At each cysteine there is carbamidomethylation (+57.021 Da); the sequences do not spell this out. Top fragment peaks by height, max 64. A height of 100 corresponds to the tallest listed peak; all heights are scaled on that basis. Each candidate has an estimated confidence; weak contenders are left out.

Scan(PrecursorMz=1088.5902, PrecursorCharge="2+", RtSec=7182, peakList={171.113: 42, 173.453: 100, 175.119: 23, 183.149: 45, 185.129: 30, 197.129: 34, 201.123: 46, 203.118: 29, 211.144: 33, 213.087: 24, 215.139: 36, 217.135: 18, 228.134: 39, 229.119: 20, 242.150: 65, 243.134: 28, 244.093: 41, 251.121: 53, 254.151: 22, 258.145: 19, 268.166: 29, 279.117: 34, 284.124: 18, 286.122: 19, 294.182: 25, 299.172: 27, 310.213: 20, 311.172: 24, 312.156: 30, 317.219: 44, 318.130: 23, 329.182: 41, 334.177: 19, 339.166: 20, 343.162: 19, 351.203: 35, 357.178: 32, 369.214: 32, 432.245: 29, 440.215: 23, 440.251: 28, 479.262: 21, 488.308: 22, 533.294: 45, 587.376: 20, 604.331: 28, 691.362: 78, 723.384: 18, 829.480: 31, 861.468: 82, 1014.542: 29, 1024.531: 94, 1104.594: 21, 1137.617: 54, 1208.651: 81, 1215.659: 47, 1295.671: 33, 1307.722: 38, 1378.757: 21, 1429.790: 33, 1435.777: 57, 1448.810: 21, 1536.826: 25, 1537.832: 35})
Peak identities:
a2: 251.121
b2: 279.117
y4: 488.308
y5: 587.376
y8: 829.480
y12: 1215.659
y14: 1429.790
Top candidate: FMLNGAITLGTLDGANVEIVK
Confidence: 90%
PTMs: none
Calculated monoisotopic mass: 2175.1609 Da
Matched intensity: 11%
Bonds covered: 6 of 20
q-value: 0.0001
Organism: Fusobacterium nucleatum
Observed mass: 2175.166 Da

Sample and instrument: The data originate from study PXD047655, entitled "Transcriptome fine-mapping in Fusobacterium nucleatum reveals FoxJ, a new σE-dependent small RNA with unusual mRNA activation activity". organism=Fusobacterium nucleatum subsp. nucleatum ATCC 23726. Sample details: strain: ATCC 23726; material: cells; genome: NZ_CP028109.1. Proteolytic enzyme: trypsin. Fragmentation was carried out by HCD, with Orbitrap Fusion as the instrument.